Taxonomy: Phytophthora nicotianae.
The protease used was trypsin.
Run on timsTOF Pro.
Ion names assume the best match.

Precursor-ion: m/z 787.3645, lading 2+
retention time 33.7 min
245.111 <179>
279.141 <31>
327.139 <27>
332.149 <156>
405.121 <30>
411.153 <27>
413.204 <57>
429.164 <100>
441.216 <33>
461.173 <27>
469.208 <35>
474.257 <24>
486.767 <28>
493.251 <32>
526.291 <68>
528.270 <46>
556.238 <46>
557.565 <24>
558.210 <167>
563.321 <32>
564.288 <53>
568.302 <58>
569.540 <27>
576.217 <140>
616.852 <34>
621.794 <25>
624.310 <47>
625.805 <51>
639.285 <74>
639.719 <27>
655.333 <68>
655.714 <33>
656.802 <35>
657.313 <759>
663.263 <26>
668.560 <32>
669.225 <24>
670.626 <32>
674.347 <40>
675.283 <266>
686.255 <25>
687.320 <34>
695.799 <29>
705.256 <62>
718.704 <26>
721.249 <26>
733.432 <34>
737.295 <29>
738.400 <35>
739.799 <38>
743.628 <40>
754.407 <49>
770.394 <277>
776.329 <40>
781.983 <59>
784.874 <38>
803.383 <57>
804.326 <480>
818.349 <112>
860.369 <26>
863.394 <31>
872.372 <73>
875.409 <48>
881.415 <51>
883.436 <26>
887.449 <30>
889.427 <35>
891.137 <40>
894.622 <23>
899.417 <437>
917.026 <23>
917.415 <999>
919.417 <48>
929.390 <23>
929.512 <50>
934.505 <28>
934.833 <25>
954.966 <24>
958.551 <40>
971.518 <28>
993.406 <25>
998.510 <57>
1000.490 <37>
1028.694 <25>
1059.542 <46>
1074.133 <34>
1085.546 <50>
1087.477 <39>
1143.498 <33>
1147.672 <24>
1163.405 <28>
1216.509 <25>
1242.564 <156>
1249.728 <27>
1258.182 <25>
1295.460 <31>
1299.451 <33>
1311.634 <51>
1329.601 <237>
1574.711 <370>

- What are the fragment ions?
  * 245.11 = y2
* 332.15 = y3
* 657.31 = y6
* 770.39 = y7
* 998.51 = y9
* 576.22 = b5
* 675.28 = b6
* 804.33 = b7
* 917.42 = b8
* 1143.50 = b10
* 1242.56 = b11
* 1329.60 = b12
* 413.20 = y4-H2O
* 881.42 = y8-H2O
* 1311.63 = y12-H2O
* 429.16 = b4-H2O
* 558.21 = b5-H2O
* 899.42 = b8-H2O
* 776.33 = a7

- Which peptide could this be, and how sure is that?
  DETTEVELPEVSPE [0.99]

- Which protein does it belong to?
  non-specific serine/threonine protein kinase (AM587_10016651, A0A0W8D285), residues 520 to 533; number of other genes with the same peptide: 1.

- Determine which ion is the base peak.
  The signal at m/z 917.415 corresponds to b8, namely the first 8 residues (DETTEVEL), charge 1+.